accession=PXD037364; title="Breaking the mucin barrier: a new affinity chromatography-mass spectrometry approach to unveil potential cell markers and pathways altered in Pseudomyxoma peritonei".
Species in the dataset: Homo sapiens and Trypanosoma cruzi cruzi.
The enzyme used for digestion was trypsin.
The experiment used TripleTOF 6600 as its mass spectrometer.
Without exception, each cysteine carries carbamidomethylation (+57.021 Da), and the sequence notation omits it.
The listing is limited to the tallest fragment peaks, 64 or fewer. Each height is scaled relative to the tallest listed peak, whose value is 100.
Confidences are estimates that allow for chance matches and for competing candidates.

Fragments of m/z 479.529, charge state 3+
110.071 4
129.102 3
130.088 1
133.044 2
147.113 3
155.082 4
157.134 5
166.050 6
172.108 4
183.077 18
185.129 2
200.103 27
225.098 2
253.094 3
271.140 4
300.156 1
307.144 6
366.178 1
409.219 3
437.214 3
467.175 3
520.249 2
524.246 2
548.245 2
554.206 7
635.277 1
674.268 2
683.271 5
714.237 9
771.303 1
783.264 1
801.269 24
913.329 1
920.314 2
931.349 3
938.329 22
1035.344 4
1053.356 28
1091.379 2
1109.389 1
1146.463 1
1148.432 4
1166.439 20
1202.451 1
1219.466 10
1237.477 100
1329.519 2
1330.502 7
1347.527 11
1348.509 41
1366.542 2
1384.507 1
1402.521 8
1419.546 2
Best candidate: AQALDHSCSCCK (confidence 0.99)
Elemental formula: C54H89N19O21S3
Monoisotopic mass: 1435.5643 Da
Explained intensity: 88%
Backbone bonds with an ion: 11 of 11
Stretches of unproven order: none
Annotated peaks: 110.071 imm(H), 129.102 y1-H2O, 130.088 y1-NH3, 133.044 imm(C(cam)), 147.113 y1, 157.134 internal AL-CO, 172.108 a2, 183.077 b2-NH3, 185.129 internal AL, 200.103 b2, 225.098 internal HS, 253.094 internal DH, 271.140 b3, 300.156 internal ALD, 307.144 y2, 366.178 internal LDH, 437.214 internal ALDH, 467.175 y3, 554.206 y4, 674.268 y11-H2O^2, 683.271 y11^2, 714.237 y5, 783.264 y6-H2O, 801.269 y6, 920.314 y7-H2O, 938.329 y7, 1035.344 y8-H2O, 1053.356 y8, 1148.432 y9-H2O, 1166.439 y9, 1219.466 y10-H2O, 1237.477 y10, 1347.527 y11-H2O, 1348.509 y11-NH3